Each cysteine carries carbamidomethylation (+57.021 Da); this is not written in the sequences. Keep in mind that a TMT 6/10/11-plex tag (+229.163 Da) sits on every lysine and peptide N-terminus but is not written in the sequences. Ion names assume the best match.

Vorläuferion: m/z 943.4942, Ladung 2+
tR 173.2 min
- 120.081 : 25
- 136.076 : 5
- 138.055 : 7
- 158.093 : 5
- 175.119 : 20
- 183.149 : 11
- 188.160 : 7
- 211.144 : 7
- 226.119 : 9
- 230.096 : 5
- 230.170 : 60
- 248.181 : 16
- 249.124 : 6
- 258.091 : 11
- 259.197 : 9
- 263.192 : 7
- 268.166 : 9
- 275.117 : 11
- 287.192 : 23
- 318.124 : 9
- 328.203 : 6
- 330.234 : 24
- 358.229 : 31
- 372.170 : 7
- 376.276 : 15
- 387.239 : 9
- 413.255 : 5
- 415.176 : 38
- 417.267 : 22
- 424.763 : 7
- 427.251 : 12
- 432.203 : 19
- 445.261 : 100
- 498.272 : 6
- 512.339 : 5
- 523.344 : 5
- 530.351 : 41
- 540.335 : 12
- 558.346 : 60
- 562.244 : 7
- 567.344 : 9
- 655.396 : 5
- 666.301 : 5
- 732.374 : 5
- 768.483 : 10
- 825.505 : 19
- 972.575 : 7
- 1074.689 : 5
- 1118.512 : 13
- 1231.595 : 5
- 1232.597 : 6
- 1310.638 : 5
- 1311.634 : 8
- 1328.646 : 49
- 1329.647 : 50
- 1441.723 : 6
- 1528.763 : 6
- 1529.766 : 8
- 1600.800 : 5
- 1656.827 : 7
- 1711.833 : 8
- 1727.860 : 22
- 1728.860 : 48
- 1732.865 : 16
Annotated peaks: {"imm(F)": 120.081, "y1-NH3": 158.093, "y1": 175.119, "internal-LP-CO": 183.149, "internal-LP": 211.144, "internal-PC-CO": 230.096, "cleaved tag": 230.170, "internal-FT": 249.124, "internal-PC": 258.091, "a1": 259.197, "internal-PLG": 268.166, "b1": 287.192, "y2-NH3": 318.124, "a2": 330.234, "b2": 358.229, "y3-NH3": 415.176, "a3": 417.267, "b3-H2O": 427.251, "y3": 432.203, "b3": 445.261, "a4": 530.351, "b4-H2O": 540.335, "b4": 558.346, "y4-NH3": 562.244, "b5": 655.396, "y5": 666.301, "b6": 768.483, "b7": 825.505, "b8": 972.575, "y9": 1118.512, "y10": 1231.595, "y10 iso1": 1232.597, "y11-H2O": 1310.638, "y11": 1328.646, "y11 iso1": 1329.647, "y12": 1441.723, "y13": 1528.763, "y13 iso1": 1529.766}
First choice: GASLPLGFTFSFPCR
Match probability: 99%
Modifications: only the fixed ones; Formula: C85[13C]4H133N20[15N]O22S; Calculated monoisotopic mass: 1884.9759 Da; Error: -1.1 ppm; Protein's organism: Homo sapiens; Measured neutral mass: 1884.974 Da; Order not fixed by the main ion series: T9-F10, S11-F12, P13-C14

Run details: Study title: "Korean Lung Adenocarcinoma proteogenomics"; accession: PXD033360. The sample comes from Homo sapiens. The sample: material: lung tissue; clinical group: never-smoker lung adenocarcinoma without EGFR or ALK alteration; extract: tryptic peptides, high-pH reversed-phase fraction, global proteome; fraction: 2. Digest: trypsin. These are HCD spectra acquired on Q Exactive.